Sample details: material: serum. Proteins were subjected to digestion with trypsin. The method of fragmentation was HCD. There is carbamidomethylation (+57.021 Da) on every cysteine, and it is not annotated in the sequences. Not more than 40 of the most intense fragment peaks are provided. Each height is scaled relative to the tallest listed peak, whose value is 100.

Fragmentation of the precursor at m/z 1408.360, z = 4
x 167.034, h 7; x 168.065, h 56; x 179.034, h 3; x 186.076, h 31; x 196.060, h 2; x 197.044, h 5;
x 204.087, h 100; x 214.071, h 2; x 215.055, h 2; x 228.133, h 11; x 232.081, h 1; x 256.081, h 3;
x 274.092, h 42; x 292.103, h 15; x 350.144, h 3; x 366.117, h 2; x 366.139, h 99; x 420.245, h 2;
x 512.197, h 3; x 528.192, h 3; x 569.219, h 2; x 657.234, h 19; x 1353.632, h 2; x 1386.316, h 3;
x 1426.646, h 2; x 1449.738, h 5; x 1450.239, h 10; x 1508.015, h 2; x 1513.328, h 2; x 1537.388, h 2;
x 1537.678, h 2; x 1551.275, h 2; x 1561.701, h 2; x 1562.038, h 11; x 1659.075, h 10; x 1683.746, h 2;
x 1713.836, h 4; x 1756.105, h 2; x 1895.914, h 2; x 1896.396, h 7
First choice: no peptide assigned
Precursor neutral mass: 5629.411 Da